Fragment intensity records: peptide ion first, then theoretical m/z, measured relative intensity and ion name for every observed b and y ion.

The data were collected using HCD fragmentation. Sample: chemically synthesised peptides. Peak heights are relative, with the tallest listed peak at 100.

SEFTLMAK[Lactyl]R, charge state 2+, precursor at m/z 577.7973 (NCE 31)
175.1190:17 = y1, 217.0819:46 = b2
289.1600:1 = y4(2+), 345.7020:2 = y5(2+)
364.1503:6 = b3, 375.2350:4 = y2
396.2258:1 = y6(2+), 446.2722:21 = y3
465.1980:7 = b4, 469.7600:1 = y7(2+)
534.2813:4 = y8(2+), 577.3126:100 = y4
690.3967:43 = y5, 709.3225:1 = b6
780.3597:1 = b7, 791.4444:36 = y6
938.5128:40 = y7, 980.4758:1 = b8

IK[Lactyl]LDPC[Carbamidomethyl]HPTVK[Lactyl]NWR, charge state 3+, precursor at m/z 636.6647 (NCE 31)
175.1190:50 = y1, 314.2074:75 = b2
338.1823:35 = y4(2+), 438.2403:3 = y6(2+)
475.2412:16 = y3, 486.7667:7 = y7(2+)
542.3184:6 = b4, 555.2961:39 = y8(2+)
617.3184:6 = b10(2+), 635.3115:7 = y9(2+)
774.4257:27 = y5, 797.8934:1 = y12(2+)
875.4734:18 = y6, 936.4608:3 = b7
972.5261:100 = y7, 1109.5851:10 = y8
1233.6296:8 = b10

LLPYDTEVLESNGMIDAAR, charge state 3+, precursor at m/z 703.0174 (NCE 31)
175.1190:100 = y1, 227.1754:81 = b2
246.1561:11 = y2, 273.1557:2 = y5(2+)
317.1932:85 = y3, 324.2282:3 = b3
432.2201:58 = y4, 487.2915:2 = b4
545.3042:82 = y5, 676.3447:27 = y6
733.3661:58 = y7, 832.4087:3 = b7
847.4091:36 = y8, 934.4411:39 = y9
940.9384:4 = y17(2+), 1044.5612:3 = b9
1063.4836:33 = y10, 1176.5677:14 = y11
1275.6361:10 = y12, 1505.7264:5 = y14
1620.7534:2 = y15

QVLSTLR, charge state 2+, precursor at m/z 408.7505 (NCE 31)
175.1190:51 = y1, 228.1343:8 = b2
288.2030:10 = y2, 341.2183:1 = b3
344.7213:1 = y6(2+), 389.2507:28 = y3
428.2504:1 = b4, 476.2827:80 = y4
529.2980:1 = b5, 589.3668:100 = y5
688.4352:10 = y6

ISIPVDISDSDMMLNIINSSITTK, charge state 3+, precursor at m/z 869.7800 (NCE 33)
147.1128:29 = y1, 201.1234:38 = b2
248.1605:14 = y2, 314.2074:5 = b3
349.2082:39 = y3, 411.2602:7 = b4
549.3243:20 = y5, 625.3555:10 = b6
636.3563:34 = y6, 750.3992:61 = y7
863.4833:100 = y8, 976.5673:24 = y9
1090.6102:45 = y10, 1142.5576:15 = b11
1203.6943:21 = y11

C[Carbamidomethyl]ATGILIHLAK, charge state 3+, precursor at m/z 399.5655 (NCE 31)
147.1128:60 = y1, 166.1206:1 = y3(2+)
218.1499:28 = y2, 232.0750:46 = b2
234.6501:22 = y4(2+), 291.1921:14 = y5(2+)
331.2340:37 = y3, 333.1227:14 = b3
347.7342:39 = y6(2+), 390.1442:21 = b4
404.2762:14 = y7(2+), 432.7869:41 = y8(2+)
433.7313:5 = b8(2+), 468.2929:99 = y4
483.3108:37 = y9(2+), 503.2282:20 = b5
518.8293:5 = y10(2+), 525.7919:2 = b10(2+)
581.3770:67 = y5, 616.3123:10 = b6
694.4610:100 = y6, 729.3964:1 = b7
807.5451:9 = y7, 864.5665:26 = y8
965.6143:1 = y9

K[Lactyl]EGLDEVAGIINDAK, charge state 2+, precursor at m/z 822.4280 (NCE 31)
147.1128:41 = y1, 218.1499:47 = y2
330.1660:100 = b2, 333.1768:12 = y3
387.1874:55 = b3, 422.2083:4 = b7(2+)
447.2198:59 = y4, 500.2715:22 = b4
515.2824:8 = y10(2+), 560.3038:39 = y5
615.2985:34 = b5, 629.3379:3 = y12(2+)
673.3879:7 = y6, 722.3699:26 = y14(2+)
730.4094:39 = y7, 744.3410:20 = b6
749.3752:10 = b14(2+), 801.4465:39 = y8
900.5149:33 = y9, 1029.5575:21 = y10
1084.5521:7 = b10, 1144.5845:20 = y11
1257.6685:6 = y12, 1314.6899:43 = y13
1443.7325:11 = y14, 1497.7432:1 = b14

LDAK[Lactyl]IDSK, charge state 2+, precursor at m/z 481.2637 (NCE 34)
147.1128:17 = y1, 229.1183:49 = b2
234.1448:60 = y2, 300.1554:4 = b3
331.6896:2 = y5(2+), 349.1718:42 = y3
367.2082:3 = y6(2+), 462.2558:41 = y4
500.2715:13 = b4, 662.3719:28 = y5
733.4091:79 = y6, 848.4360:100 = y7

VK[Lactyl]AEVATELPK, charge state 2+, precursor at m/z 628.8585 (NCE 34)
147.1128:31 = y1, 244.1656:100 = y2
300.1918:56 = b2, 357.2496:13 = y3
371.2289:18 = b3, 486.2922:5 = y4
500.2715:14 = b4, 579.3243:6 = y10(2+)
587.3399:10 = y5, 658.3770:23 = y6
757.4454:16 = y7, 886.4880:35 = y8
957.5251:95 = y9, 1157.6412:10 = y10